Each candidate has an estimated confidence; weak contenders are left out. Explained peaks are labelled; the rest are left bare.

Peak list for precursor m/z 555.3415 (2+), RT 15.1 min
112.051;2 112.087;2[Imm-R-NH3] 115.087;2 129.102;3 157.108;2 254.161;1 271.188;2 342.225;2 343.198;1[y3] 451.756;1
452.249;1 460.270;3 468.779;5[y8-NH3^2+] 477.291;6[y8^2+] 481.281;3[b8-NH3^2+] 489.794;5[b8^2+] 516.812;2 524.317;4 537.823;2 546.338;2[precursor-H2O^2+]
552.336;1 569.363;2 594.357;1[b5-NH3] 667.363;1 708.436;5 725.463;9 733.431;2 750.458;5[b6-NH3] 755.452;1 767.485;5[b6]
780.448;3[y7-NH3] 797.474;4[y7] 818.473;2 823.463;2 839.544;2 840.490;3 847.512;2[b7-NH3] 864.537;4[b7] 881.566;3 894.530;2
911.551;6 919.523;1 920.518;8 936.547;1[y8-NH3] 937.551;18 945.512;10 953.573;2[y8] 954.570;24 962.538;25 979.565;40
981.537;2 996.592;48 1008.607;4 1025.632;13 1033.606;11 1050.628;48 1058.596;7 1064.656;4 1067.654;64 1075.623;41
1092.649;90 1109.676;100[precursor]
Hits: {"RRAARRPNL": "90%"}
Modified residues: none
Molecular formula: C45H84N22O11
Precursor mass error: -0.5 ppm
Explained intensity: 22%
Source protein: Metastasis-associated protein MTA2 (MTA2, O94776)
Residues: 626-634
Neutral mass: 1108.668 Da

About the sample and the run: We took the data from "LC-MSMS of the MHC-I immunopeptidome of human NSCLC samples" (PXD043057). Species: Homo sapiens. Recorded for this sample: material: lung tumor tissue; clinical group: non-small cell lung carcinoma; extract: MHC class I immunoprecipitation (W6/32), eluted peptides. Undigested sample; no protease applied. Source instrument: orbitrap.